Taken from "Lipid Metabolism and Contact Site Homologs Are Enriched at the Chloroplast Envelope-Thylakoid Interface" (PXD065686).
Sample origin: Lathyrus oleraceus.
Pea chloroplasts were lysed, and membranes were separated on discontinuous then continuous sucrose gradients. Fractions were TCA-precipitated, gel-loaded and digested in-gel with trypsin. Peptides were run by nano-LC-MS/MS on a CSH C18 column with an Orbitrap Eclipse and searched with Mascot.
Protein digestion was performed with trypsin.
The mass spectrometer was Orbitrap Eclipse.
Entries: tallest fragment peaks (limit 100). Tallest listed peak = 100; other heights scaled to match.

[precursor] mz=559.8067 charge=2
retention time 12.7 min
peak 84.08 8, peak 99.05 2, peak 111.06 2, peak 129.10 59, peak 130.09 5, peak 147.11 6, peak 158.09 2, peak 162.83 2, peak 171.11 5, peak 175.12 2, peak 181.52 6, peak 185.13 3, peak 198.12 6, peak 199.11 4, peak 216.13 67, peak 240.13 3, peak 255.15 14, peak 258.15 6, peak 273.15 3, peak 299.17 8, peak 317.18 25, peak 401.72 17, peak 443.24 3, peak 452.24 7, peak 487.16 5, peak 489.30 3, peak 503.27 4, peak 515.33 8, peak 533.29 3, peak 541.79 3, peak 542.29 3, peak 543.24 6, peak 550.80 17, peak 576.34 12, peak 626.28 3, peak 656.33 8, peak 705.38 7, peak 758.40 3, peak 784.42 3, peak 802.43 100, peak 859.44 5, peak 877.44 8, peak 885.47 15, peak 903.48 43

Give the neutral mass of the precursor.
That works out to 1117.599 Da: (m/z − 1.00728) × 2.

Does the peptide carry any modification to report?
Modifications to report: none.

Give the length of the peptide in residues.
Its length is 10 residues.

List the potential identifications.
SKTPESTQLK (0.99)

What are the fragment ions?
84.08 is imm. K-NH3 | 129.10 is y1-H2O | 130.09 is y1-NH3 | 147.11 is y1 | 198.12 is b2-H2O | 199.11 is b2-NH3 | 216.13 is b2 | 299.17 is b3-H2O | 317.18 is b3 | 401.72 is y7^2 | 443.24 is y8-H2O^2 | 452.24 is y8^2 | 489.30 is y4 | 543.24 is internal-PESTQ | 550.80 is p-H2O^2 | 576.34 is y5 | 656.33 is internal-PESTQL | 705.38 is y6 | 784.42 is y7-H2O | 802.43 is y7 | 885.47 is y8-H2O | 903.48 is y8

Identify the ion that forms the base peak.
Identity of m/z 802.43: y7 - the last 7 residues (PESTQLK), charge 1+.

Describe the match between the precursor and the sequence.
Using the theoretical m/z of 559.8062, one obtains an error of +0.8 ppm.